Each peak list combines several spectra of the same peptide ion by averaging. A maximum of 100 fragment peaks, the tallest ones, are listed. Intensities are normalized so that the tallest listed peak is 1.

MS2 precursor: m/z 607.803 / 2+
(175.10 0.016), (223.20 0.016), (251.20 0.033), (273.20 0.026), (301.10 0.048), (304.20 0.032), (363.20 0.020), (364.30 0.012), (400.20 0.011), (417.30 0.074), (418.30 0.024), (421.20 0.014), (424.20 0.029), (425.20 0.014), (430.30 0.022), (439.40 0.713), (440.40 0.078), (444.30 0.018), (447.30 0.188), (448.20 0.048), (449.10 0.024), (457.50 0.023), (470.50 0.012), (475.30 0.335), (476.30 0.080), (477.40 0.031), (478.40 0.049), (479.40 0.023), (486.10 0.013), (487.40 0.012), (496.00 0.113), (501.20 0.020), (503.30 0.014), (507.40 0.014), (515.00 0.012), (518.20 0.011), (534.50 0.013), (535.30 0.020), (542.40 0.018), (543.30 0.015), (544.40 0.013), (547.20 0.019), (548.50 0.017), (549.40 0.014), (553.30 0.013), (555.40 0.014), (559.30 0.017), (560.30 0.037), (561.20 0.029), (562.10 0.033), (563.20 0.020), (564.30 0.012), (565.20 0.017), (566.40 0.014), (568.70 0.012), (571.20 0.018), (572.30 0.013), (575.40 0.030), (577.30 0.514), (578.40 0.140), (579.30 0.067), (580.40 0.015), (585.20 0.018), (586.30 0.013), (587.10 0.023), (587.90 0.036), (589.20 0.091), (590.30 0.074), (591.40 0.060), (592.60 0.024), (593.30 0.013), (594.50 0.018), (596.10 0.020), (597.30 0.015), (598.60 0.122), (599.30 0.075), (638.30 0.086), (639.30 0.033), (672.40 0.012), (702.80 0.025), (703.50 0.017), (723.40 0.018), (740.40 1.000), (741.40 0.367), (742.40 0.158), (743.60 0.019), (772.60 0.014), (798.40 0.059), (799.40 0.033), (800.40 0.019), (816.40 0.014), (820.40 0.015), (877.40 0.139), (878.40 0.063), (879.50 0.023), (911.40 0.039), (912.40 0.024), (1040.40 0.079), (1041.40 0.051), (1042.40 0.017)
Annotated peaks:
304.20 y2 +ER
417.30 y3 +L
577.30 y4 +C(+57.02)
740.40 y5 +Y
877.40 y6 +H
439.40 y6(2+)
496.00 y7(2+) +L
475.30 b4
638.30 b5 +Y
798.40 b6 +C(+57.02)
911.40 b7 +L
1040.40 b8 +E
560.30 y4-17
447.30 a4 or b7-18(2+)
598.60 precursor-18(2+)
418.30 y3 M+1
476.30 b4 M+1
578.40 y4 M+1
639.30 b5 M+1
741.40 y5 M+1
799.40 b6 M+1
878.40 y6 M+1
912.40 b7 M+1
1041.40 b8 M+1
Candidates:
1) E(-18.01)LLHYC(+57.02)LER | 99%
Mods: cyclisation to pyroglutamate on E1 and carbamidomethylation on C6; Elemental formula: C54H83N15O15S; Monoisotopic mass: 1213.5914 Da; Explained intensity: 69%

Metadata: Taxonomy: Escherichia coli. How were the ions fragmented? By CID. Fragment m/z values are accurate only to about 0.5.